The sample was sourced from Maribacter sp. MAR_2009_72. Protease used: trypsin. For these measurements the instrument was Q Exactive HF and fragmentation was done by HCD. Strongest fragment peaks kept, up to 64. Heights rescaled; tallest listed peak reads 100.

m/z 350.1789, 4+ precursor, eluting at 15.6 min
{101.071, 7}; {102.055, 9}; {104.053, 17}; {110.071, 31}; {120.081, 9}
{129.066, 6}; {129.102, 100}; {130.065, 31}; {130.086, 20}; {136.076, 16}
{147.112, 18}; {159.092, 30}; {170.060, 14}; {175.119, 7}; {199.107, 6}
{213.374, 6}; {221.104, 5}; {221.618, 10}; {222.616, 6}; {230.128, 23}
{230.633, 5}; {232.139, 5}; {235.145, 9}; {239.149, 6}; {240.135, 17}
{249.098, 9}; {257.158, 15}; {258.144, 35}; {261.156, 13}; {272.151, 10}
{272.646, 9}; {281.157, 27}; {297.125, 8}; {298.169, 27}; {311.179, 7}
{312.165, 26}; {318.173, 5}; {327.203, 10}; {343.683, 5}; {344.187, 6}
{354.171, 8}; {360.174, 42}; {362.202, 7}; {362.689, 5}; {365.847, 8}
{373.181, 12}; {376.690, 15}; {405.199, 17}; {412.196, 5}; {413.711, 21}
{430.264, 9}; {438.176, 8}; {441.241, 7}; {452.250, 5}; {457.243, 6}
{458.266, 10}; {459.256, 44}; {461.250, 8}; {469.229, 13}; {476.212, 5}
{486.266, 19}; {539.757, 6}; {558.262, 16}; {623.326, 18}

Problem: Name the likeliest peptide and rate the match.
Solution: SREIHEGQWQK, secure, 99%

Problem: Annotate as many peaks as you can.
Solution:
Q immonium 101.071
E immonium 102.055
H immonium 110.071
y1-H2O 129.102
y1-NH3 130.086
y1 147.112
W immonium 159.092
y3-NH3^2+ 222.616
y2-H2O 257.158
y2-NH3 258.144
b5^2+ 312.165
b3 373.181
b6^2+ 376.690
b7^2+ 405.199
y3 461.250
b8^2+ 469.229
b4 486.266
b5 623.326

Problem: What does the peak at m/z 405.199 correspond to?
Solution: That peak, m/z 405.199, is b7^2+: the first 7 residues (SREIHEG), charge 2+.

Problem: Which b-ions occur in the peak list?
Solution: b3, b4, b5, b6, b7 and b8.

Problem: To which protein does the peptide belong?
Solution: D-3-phosphoglycerate dehydrogenase (SAMN05192545_1099, A0ABY0U902, Maribacter dokdonensis), residues 354 to 364; it is shared, with other genes numbering 1.